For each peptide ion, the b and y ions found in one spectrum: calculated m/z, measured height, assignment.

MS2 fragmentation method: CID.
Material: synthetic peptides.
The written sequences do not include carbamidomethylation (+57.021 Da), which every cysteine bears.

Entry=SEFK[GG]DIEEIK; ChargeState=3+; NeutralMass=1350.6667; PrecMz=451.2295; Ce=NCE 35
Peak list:
(147.113,2.0) "y1", (217.082,26.0) "b2", (260.197,8.0) "y2", (303.648,6.0) "b4^2", (316.187,7.0) "y5^2"
(361.161,9.0) "b5^2", (364.150,3.0) "b3", (373.700,4.0) "y6^2", (389.239,7.0) "y3", (417.703,15.0) "b6^2"
(482.225,6.0) "b7^2", (494.769,12.0) "y7^2", (518.282,46.0) "y4", (546.746,4.0) "b8^2", (568.303,100.0) "y8^2"
(603.288,2.0) "b9^2", (606.288,4.0) "b4", (631.366,7.0) "y5", (632.825,3.0) "y9^2", (721.315,6.0) "b5"
(746.393,8.0) "y6", (834.399,2.0) "b6"
$$$$

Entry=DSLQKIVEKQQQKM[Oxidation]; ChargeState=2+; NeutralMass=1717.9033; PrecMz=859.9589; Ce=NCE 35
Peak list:
(294.148,1.9) "y2", (422.207,3.8) "y3", (444.209,5.7) "b4", (550.265,1.9) "y4", (572.304,1.9) "b5"
(638.358,5.7) "y10^2", (649.359,1.9) "b11^2", (678.324,7.6) "y5", (685.388,22.6) "b6", (702.387,1.9) "y11^2"
(713.388,7.6) "b12^2", (758.929,3.8) "y12^2", (777.436,100.0) "b13^2", (784.456,22.6) "b7", (802.445,43.4) "y13^2"
(806.419,18.9) "y6", (913.499,18.9) "b8", (935.461,17.0) "y7", (1034.530,26.4) "y8", (1041.594,13.2) "b9"
(1147.614,15.1) "y9", (1169.652,7.6) "b10", (1275.709,3.8) "y10", (1297.711,9.4) "b11", (1425.770,7.6) "b12"
$$$$

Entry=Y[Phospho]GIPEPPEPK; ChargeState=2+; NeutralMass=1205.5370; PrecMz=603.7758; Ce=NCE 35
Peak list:
(244.166,8.0) "y2", (301.058,6.0) "b2", (397.208,7.0) "y7^2", (414.142,27.0) "b3", (453.750,5.0) "y8^2"
(511.195,2.0) "b4", (567.314,28.0) "y5", (640.238,20.0) "b5", (696.356,5.0) "y6", (793.409,100.0) "y7"
(963.515,22.0) "y9"
$$$$

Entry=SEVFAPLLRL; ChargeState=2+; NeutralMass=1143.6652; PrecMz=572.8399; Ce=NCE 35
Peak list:
(217.082,21.0) "b2", (288.203,11.0) "y2", (316.150,26.0) "b3", (341.734,2.0) "y6^2", (401.287,3.0) "y3"
(463.219,14.0) "b4", (464.803,23.0) "y8^2", (507.293,34.0) "b9^2", (514.371,1.0) "y4", (534.256,46.0) "b5"
(611.424,100.0) "y5", (682.461,43.0) "y6", (744.393,2.0) "b7", (829.529,58.0) "y7", (857.477,8.0) "b8"
(928.598,21.0) "y8"
$$$$

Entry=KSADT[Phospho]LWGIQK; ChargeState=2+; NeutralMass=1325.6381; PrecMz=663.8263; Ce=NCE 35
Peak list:
(216.134,9.0) "b2", (275.171,19.0) "y2", (287.171,3.0) "b3", (316.182,2.0) "y5^2", (348.652,1.0) "b6^2"
(372.724,1.0) "y6^2", (388.255,6.0) "y3", (402.198,64.0) "b4", (441.691,2.0) "b7^2", (445.277,75.0) "y4"
(463.231,1.0) "y7^2", (470.202,5.0) "b8^2", (520.744,3.0) "y8^2", (526.744,5.0) "b9^2", (556.263,7.0) "y9^2"
(583.212,21.0) "b5", (599.779,21.0) "y10^2", (631.356,100.0) "y5", (696.296,14.0) "b6", (744.440,75.0) "y6"
(882.376,33.0) "b7", (925.454,44.0) "y7", (939.397,10.0) "b8", (1040.481,9.0) "y8", (1052.481,31.0) "b9"
(1111.518,20.0) "y9", (1180.540,31.0) "b10", (1198.550,47.0) "y10"
$$$$

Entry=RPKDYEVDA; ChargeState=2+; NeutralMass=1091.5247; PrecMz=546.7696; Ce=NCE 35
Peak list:
(205.082,6.0) "y2", (254.161,10.0) "b2", (304.150,3.0) "y3", (382.256,3.0) "b3", (395.198,5.0) "b6^2"
(444.732,33.0) "b7^2", (468.719,1.0) "y8^2", (497.283,18.0) "b4", (502.246,100.0) "b8^2", (596.256,7.0) "y5"
(660.346,4.0) "b5", (789.389,15.0) "b6", (839.378,7.0) "y7", (888.457,21.0) "b7", (936.431,1.0) "y8"
$$$$

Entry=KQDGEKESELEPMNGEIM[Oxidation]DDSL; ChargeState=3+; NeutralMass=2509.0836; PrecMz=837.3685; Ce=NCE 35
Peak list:
(372.188,2.0) "b3", (449.188,1.0) "y4", (516.236,3.0) "b9^2", (558.252,6.0) "b5", (572.778,12.0) "b10^2"
(596.223,4.0) "y5", (637.299,100.0) "b11^2", (686.347,5.0) "b6", (709.307,4.0) "y6", (751.346,15.0) "b13^2"
(808.367,11.0) "b14^2", (895.371,5.0) "y8", (901.399,7.0) "b16^2", (902.421,3.0) "b8", (957.941,14.0) "b17^2"
(1009.414,3.0) "y9", (1031.464,9.0) "b9", (1041.448,1.0) "y18^2", (1088.972,3.0) "b19^2", (1127.472,1.0) "y20^2"
(1146.486,12.0) "b20^2", (1190.002,7.0) "b21^2", (1191.502,7.0) "y21^2", (1237.508,36.0) "y11", (1273.591,1.0) "b11"
(1366.550,4.0) "y12"
$$$$

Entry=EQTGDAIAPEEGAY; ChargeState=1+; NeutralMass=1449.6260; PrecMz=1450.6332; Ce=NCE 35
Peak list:
(665.278,100.0) "y6", (715.326,3.0) "b7", (736.315,53.0) "y7", (786.363,22.0) "b8", (849.399,4.0) "y8"
(920.436,4.0) "y9", (1012.458,6.0) "b10", (1092.484,3.0) "y11", (1141.501,12.0) "b11", (1193.532,7.0) "y12"
(1198.522,5.0) "b12", (1269.559,33.0) "b13"
$$$$

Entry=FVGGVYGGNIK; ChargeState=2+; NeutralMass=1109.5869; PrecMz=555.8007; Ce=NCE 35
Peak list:
(247.144,22.0) "b2", (304.166,3.0) "b3", (361.187,6.0) "b4", (431.261,3.0) "y4", (432.732,14.0) "y9^2"
(460.255,25.0) "b5", (482.267,3.0) "y10^2", (488.283,14.0) "y5", (623.319,8.0) "b6", (651.346,55.0) "y6"
(680.340,2.0) "b7", (750.414,6.0) "y7", (807.436,7.0) "y8", (864.457,100.0) "y9", (963.526,2.0) "y10"
(964.489,3.0) "b10"
$$$$

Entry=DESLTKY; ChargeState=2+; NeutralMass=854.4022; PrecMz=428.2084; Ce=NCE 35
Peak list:
(182.081,64.0) "y1", (245.077,58.0) "b2", (310.176,10.0) "y2", (332.109,12.0) "b3", (337.671,14.0) "b6^2"
(370.695,6.0) "y6^2", (411.224,35.0) "y3", (445.193,8.0) "b4", (524.308,18.0) "y4", (546.241,27.0) "b5"
(611.340,100.0) "y5", (674.336,85.0) "b6"
$$$$

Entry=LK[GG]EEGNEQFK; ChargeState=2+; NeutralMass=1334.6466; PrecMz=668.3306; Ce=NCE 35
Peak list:
(294.181,6.0) "y2", (356.229,20.0) "b2", (422.240,6.0) "y3", (485.272,19.0) "b3", (551.282,6.0) "y4"
(595.278,1.0) "b9^2", (611.789,44.0) "y9^2", (614.314,7.0) "b4", (722.347,25.0) "y6", (785.379,3.0) "b6"
(851.389,35.0) "y7", (914.421,6.0) "b7", (980.432,100.0) "y8", (1042.480,8.0) "b8", (1189.548,9.0) "b9"
(1222.570,1.0) "y9"
$$$$

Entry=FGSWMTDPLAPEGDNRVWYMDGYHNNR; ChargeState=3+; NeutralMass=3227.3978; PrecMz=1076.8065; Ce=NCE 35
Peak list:
(540.264,1.0) "y4", (609.249,2.0) "b5", (760.349,17.0) "y6", (825.324,9.0) "b7", (862.889,16.0) "y13^2"
(875.375,2.0) "y7", (920.403,1.0) "y14^2", (948.913,9.0) "y15^2", (1006.416,3.0) "y8", (1013.435,2.0) "y16^2"
(1030.470,2.0) "b18^2", (1035.460,4.0) "b9", (1061.961,33.0) "y17^2", (1097.480,12.0) "y18^2", (1106.498,9.0) "b10"
(1112.002,1.0) "b19^2", (1154.022,3.0) "y19^2", (1169.479,3.0) "y9", (1202.548,100.0) "y20^2", (1203.550,45.0) "b11"
(1235.036,4.0) "b21^2", (1260.062,16.0) "y21^2", (1263.546,1.0) "b22^2", (1310.585,26.0) "y22^2", (1355.559,2.0) "y10"
(1376.106,14.0) "y23^2", (1413.607,2.0) "b24^2", (1504.641,1.0) "b14"
$$$$

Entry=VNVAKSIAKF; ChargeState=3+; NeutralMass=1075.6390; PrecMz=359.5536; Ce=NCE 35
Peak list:
(166.086,11.0) "y1", (183.113,2.0) "y3^2", (214.119,34.0) "b2", (239.655,3.0) "y4^2", (256.663,3.0) "b5^2"
(283.171,7.0) "y5^2", (294.181,2.0) "y2", (300.179,1.0) "b6^2", (313.187,10.0) "b3", (347.218,5.0) "y6^2"
(365.218,18.0) "y3", (382.737,46.0) "y7^2", (384.224,4.0) "b4", (432.271,100.0) "y8^2", (456.287,4.0) "b9^2"
(478.302,3.0) "y4", (489.293,74.0) "y9^2", (512.319,3.0) "b5", (565.334,6.0) "y5", (599.351,2.0) "b6"
$$$$

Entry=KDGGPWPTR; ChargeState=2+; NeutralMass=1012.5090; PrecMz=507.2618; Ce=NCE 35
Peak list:
(175.119,11.2) "y1", (244.129,10.1) "b2", (276.167,2.2) "y2", (301.151,4.5) "b3", (321.156,1.1) "b6^2"
(328.679,3.4) "y5^2", (357.190,3.4) "y6^2", (358.172,3.4) "b4", (369.682,2.2) "b7^2", (373.219,40.5) "y3"
(385.701,3.4) "y7^2", (420.206,3.4) "b8^2", (443.214,6.7) "y8^2", (455.225,4.5) "b5", (559.299,7.9) "y4"
(641.304,16.9) "b6", (656.352,31.5) "y5", (713.373,13.5) "y6", (738.357,2.2) "b7", (770.394,77.5) "y7"
(839.405,11.2) "b8", (885.421,100.0) "y8"
$$$$